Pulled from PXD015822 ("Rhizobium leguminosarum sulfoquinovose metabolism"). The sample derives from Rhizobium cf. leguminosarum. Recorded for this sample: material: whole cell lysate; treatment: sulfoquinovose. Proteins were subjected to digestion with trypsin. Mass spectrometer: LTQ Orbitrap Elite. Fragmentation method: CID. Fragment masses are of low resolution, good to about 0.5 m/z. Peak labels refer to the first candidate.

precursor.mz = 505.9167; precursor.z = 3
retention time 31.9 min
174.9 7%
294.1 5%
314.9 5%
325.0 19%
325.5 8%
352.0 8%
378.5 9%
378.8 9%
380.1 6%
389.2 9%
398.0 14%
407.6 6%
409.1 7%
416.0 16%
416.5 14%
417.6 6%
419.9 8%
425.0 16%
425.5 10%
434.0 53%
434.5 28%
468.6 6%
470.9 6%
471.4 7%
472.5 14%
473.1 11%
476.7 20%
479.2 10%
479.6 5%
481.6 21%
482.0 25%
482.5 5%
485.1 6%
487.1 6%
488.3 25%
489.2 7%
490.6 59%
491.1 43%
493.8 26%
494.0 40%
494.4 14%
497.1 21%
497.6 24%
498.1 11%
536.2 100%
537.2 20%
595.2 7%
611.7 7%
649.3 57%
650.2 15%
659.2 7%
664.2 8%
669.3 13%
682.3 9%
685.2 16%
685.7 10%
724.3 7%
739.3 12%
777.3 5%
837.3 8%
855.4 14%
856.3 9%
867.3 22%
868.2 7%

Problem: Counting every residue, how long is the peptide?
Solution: Residues: 15.

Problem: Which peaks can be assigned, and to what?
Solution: y5 (536.2), b10²⁺ (490.6), y6 (649.3), b9²⁺ (434.0), b5 (494.0), b9 (867.3), y5 iso1 (537.2), b14²⁺ (685.2), y6 iso1 (650.2), b8 (739.3), y4 (479.2), y7²⁺ (389.2), b7 (682.3), b7-H2O (664.2), b13²⁺ (611.7), b9 iso1 (868.2), y2 (294.1), y7 (777.3)

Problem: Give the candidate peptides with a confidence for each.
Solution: GPHMASTGQIGNAFK [0.99]

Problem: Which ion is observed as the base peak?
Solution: Peak at m/z 536.2, assigned y5: the last 5 residues (GNAFK), charge 1+.

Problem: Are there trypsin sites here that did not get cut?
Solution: Zero.

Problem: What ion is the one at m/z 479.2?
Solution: For m/z 479.2, the assignment is y4: the last 4 residues (NAFK), charge 1+.

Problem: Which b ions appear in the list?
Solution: b5, b7, b8, b9, b10, b13 and b14.